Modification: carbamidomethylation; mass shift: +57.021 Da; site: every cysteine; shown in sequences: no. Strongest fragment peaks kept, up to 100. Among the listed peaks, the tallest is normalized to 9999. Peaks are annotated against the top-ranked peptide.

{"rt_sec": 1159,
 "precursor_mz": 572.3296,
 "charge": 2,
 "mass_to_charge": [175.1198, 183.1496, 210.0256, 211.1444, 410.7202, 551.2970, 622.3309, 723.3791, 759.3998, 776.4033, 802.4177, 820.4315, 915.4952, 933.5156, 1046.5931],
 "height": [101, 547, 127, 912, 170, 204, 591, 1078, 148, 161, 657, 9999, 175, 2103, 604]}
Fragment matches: 820.4315: y8, 933.5156: y9, 723.3791: y7, 211.1444: b2, 802.4177: y8-H2O, 1046.5931: y10, 622.3309: y6, 183.1496: a2, 551.2970: y5, 410.7202: y8^2+, 175.1198: y1
What it could be:
1. PLLPTAASFAR: 99%
PTMs: none
Molecular formula: C53H86N14O14
Theoretical neutral mass: 1142.6448 Da
Precursor error: -0.1 ppm
Share of listed intensity explained: 97%
Protein match: Corepressor complex CRC230 (BN1205_106750, A0A0F7V117)
Protein positions: 1485-1495
Observed mass: 1142.645 Da
Order not shown by the fragments: A7-A10

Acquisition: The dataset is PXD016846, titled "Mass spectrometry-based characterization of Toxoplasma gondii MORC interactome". Species listed for the study: Toxoplasma gondii RH and Toxoplasma gondii PRU. Sample details: genotype: HA-Flag-tagged MORC, ku80 knockout; material: parasite cell extract, affinity purified eluate gel band; treatment: anti-FLAG pull-down of MORC. The protease used was trypsin.